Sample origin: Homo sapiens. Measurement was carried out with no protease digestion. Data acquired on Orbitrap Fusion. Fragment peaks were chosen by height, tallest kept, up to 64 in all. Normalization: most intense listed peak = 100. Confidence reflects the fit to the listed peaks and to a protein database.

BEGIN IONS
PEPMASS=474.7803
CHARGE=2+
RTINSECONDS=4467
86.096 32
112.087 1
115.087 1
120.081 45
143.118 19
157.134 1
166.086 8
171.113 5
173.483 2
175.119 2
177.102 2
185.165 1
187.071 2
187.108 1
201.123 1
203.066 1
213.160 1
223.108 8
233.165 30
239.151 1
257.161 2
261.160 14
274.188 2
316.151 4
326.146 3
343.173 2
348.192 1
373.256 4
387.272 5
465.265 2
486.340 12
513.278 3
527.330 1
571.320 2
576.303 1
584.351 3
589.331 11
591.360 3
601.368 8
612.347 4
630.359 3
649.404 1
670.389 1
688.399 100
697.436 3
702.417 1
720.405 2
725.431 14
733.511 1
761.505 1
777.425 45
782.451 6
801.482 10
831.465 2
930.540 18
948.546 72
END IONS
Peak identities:
- imm(L/I), 86.096
- imm(R-NH3), 112.087
- imm(F), 120.081
- IV-CO internal, 185.165
- LS internal, 201.123
- SD internal, 203.066
- IV internal, 213.160
- a2, 233.165
- y2-NH3, 257.161
- b2, 261.160
- y2, 274.188
- LSD internal, 316.151
- b3, 348.192
- y3, 373.256
- y4, 486.340
- b5, 576.303
- y5, 601.368
- y6-H2O, 670.389
- y6, 688.399
- y7, 801.482
- b7, 831.465
- p, 948.546
Ranking: {"FLSDIVRV": "99%"}
Mods: none | Mass error: +2.1 ppm | Bond coverage: 7 of 7 | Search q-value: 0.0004 | Protein match: Dual E2 ubiquitin-conjugating enzyme/E3 ubiquitin-protein ligase BIRC6 (BIRC6, Q9NR09) | Position in protein: 1384-1391 | Protein's organism: Homo sapiens | Precursor neutral mass: 947.546 Da
Further peaks fit a co-eluting peptide: GLGERVLGF/2 at m/z 474.27, with y1 166.086, b2 171.113, y2 223.108, b5 513.278, y5 591.360, b6 612.347, y6 720.405, b7 725.431, y7 777.425, b8 782.451